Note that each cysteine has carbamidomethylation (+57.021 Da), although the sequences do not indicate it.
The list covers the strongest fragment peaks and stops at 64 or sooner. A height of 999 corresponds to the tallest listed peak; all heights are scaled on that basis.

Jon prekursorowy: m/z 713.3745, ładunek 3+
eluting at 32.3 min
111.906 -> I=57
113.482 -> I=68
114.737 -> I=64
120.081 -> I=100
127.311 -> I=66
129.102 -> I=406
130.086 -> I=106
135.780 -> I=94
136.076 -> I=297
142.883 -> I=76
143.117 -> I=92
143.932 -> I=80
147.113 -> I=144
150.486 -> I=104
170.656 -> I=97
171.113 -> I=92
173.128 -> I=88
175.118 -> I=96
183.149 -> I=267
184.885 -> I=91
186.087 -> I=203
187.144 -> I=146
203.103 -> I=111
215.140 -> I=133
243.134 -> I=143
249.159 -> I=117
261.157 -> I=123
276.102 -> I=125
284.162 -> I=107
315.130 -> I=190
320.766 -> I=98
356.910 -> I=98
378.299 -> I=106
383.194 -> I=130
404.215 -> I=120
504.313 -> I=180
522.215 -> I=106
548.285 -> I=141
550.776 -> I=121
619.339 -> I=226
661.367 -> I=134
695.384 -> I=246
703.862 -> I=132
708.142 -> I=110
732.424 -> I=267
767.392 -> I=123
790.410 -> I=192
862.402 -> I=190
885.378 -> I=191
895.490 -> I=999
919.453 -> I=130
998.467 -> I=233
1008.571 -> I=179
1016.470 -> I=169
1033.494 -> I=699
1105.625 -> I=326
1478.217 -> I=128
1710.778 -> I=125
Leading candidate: KAFSNLEENPIYLDQTKK
How sure: very strong
Also possible: n/a
PTMs: none
Calculated mass: 2137.1055 Da
Error: -1.8 ppm
Bond coverage: 11 of 17
Precursor neutral mass: 2137.102 Da
Ion assignments: 120.081 imm. F, 129.102 y1-H2O, 130.086 y1-NH3, 136.076 imm. Y, 147.113 y1, 215.140 int LE-CO, 243.134 int LE, 504.313 y4, 548.285 b5, 619.339 y5, 661.367 b6, 732.424 y6, 790.410 b7, 895.490 y7, 919.453 b8, 1008.571 y8, 1016.470 b9-NH3, 1033.494 b9, 1105.625 y9

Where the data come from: Origin (species): Prevotella intermedia ATCC 25611 = DSM 20706. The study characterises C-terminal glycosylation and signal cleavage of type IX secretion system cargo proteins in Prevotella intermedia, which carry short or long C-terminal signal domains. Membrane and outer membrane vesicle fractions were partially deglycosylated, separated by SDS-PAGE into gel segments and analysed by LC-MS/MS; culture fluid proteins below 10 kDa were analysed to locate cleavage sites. Experimental condition: strain: ATCC 25611; medium: brain-heart infusion and tryptic soy broth with hemin, vitamin K and cysteine; time: 24 h growth. Protein cleavage by trypsin. The mass spectrometer used for acquisition was Orbitrap Fusion Lumos.